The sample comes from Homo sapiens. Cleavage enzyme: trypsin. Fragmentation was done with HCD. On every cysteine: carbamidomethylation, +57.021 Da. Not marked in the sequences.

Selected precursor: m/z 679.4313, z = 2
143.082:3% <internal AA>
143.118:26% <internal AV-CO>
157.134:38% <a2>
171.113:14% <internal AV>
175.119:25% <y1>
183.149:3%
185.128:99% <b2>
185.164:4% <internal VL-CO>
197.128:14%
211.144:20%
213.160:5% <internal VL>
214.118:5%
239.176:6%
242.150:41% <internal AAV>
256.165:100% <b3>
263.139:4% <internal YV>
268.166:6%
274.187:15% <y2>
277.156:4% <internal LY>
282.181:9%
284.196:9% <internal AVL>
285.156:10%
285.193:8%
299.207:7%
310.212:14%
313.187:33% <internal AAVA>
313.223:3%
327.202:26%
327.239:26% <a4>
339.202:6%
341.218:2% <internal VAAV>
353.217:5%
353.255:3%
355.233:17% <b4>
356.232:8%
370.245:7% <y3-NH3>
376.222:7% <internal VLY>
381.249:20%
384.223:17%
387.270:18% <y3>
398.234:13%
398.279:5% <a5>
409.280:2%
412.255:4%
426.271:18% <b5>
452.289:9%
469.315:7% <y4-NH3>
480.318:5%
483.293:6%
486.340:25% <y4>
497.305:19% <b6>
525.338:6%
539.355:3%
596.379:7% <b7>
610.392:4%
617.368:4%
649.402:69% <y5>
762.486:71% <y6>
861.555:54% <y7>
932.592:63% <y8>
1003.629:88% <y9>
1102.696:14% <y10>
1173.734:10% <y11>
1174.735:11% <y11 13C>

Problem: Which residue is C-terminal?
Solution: R (arginine).

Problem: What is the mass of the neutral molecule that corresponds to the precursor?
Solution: The expression (m/z − 1.00728) × 2 evaluates to 1356.848 Da.

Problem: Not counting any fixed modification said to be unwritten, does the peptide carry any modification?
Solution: No.

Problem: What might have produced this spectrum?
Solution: LAAVAAVLYVIVR, 0.99